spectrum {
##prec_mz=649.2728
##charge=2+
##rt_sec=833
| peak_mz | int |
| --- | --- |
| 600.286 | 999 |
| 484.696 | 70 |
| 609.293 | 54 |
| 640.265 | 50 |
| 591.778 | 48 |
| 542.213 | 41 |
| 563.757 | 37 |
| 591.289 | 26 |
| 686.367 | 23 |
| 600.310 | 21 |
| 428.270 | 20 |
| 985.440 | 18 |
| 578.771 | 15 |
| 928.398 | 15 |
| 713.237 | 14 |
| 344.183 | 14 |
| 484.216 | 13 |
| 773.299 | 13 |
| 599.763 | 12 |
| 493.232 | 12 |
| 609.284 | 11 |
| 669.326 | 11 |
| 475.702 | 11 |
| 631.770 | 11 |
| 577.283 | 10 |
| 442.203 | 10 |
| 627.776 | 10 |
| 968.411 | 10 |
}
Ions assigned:
ion	m/z
y3 +RPR	428.270
y5 +EE	686.367
y7²⁺ +S[+79.9663]D	484.696
y8²⁺ +D	542.213
y5-NH3	669.326
y8-H3PO4	985.440
b8-H3PO4	928.398
precursor-H3PO4²⁺	600.286
precursor-H2O²⁺	640.265
Possible identities:
1) TLDS[+79.9663]DEERPR (confidence 99%)
Mods: phosphorylation on S4
Formula: C48H81N16O24P
Matched intensity: 78%
Backbone bonds with an ion: 4 of 9
Organism: Homo sapiens
Order not fixed by the main ion series: T1-L2, S4-D5, R8-R10

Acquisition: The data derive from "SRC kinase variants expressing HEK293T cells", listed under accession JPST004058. The sample is from Homo sapiens. Recorded for this sample: strain: HEK293T; material: cell lysate; extract: TiO2 phosphopeptide enrichment. Cleaved with trypsin.